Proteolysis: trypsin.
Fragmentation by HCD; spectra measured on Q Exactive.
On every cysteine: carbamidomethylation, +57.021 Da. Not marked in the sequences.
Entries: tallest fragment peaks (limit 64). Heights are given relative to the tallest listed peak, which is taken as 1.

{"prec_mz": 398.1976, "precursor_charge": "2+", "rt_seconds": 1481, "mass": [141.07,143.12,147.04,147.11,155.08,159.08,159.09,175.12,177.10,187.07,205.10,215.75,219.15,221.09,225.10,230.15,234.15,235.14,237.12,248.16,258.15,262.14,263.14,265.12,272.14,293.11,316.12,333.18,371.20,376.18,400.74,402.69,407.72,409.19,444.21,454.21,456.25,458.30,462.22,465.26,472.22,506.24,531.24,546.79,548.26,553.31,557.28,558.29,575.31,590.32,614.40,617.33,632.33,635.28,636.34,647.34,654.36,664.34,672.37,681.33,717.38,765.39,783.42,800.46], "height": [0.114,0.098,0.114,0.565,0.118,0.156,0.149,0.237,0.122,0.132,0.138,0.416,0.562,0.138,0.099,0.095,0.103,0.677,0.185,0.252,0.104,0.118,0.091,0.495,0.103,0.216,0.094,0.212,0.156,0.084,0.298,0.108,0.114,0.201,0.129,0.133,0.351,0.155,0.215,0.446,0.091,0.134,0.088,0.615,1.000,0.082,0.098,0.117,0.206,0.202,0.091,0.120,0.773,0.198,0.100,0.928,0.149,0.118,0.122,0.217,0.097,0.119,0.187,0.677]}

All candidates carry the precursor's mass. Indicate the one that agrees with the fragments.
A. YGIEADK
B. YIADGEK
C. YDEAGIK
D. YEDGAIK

Candidate A: YGIEADK.

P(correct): 0.99
Peak labels:
y1 147.11
b2 221.09
y2 262.14
y3 333.18
y4-H2O 444.21
y4 462.22
y5 575.31
y6 632.33